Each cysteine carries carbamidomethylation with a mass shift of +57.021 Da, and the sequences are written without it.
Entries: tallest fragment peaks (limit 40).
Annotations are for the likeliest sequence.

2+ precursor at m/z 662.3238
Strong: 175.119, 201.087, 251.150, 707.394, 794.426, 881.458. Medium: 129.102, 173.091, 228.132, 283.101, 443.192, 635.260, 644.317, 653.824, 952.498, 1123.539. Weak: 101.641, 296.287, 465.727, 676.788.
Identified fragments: 175.119 y1, 707.394 y6, 794.426 y7, 881.458 y8, 952.498 y9, 201.087 b2, 443.192 b5, 173.091 a2, 228.132 NL internal
Ranking:
1. AEGNASSPHNLAR (secure, 99%)
Calculated monoisotopic mass: 1322.6327 Da | Precursor error: +0.2 ppm | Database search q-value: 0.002 | Neutral mass: 1322.633 Da | Specificity: one end was not made by the enzyme | Residues the ladder does not order: A1-E2, G3-N4, P8-A12

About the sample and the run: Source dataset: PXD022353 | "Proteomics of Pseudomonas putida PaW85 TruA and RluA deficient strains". Biological source: Pseudomonas putida KT2440. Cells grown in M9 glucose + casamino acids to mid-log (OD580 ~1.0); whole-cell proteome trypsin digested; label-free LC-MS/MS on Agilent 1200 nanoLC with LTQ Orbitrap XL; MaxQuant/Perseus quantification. Sample conditions: strain: PaW85 (KT2440 isogenic); material: whole cells; genotype: truA deletion; medium: M9 glucose + casamino acids; time: mid-log phase. The protease here was trypsin. Instrument = LTQ Orbitrap XL.